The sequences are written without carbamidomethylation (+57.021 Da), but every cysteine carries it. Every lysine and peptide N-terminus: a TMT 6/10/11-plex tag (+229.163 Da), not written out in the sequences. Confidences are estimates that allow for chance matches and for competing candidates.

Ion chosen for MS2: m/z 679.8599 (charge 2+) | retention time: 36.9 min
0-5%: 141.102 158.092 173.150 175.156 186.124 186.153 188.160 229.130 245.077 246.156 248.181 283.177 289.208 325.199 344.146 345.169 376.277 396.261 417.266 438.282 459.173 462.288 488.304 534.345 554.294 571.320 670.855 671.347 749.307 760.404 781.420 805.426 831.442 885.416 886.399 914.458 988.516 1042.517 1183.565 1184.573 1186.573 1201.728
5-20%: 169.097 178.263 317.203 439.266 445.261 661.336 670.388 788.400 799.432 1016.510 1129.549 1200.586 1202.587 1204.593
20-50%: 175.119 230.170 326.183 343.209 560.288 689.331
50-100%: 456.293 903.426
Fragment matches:
175.119	y1 +R
246.156	y2 +A
343.209	y3 +P
456.293	y4 +I
571.320	y5 +D
670.388	y6 +V
799.432	y7 +E
914.458	y8 +D
1042.517	y9 +Q
317.203	b1 +S
445.261	b2 +Q
560.288	b3 +D
689.331	b4 +E
788.400	b5 +V
903.426	b6 +D
1016.510	b7 +I
158.092	y1-NH3
229.130	y2-NH3
325.199	y3-H2O
326.183	y3-NH3
438.282	y4-H2O
439.266	y4-NH3
554.294	y5-NH3
781.420	y7-H2O
885.416	b6-H2O
886.399	b6-NH3
289.208	a1
417.266	a2
661.336	a4
760.404	a5
988.516	a7
670.855	parent-H2O^2
671.347	parent-NH3^2
141.102	internal PA-CO
169.097	internal PA
245.077	internal DE
344.146	internal DEV
459.173	internal DEVD
230.170	intact tag
Peptide: SQDEVDIPAR
Reliability: near certain, 99%
Molecular formula: C54[13C]4H96N15[15N]O21
Monoisotopic mass: 1357.7040 Da
Precursor error: +0.9 ppm
Share of listed intensity explained: 83%
Bond coverage: 9 of 9
Order taken from the database: none

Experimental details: Sample origin: Cricetulus griseus. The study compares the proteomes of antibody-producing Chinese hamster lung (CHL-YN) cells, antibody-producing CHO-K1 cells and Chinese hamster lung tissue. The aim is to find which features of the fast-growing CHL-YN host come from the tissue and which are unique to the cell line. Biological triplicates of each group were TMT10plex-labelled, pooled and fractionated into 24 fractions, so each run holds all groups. Recorded for this sample: tmt channels: CHO-K1-IgG cells, CHL-YN-IgG cells, lung tissue (triplicates); fraction: 24. The digestion used trypsin. How were the spectra acquired? On Orbitrap Fusion Lumos, using HCD.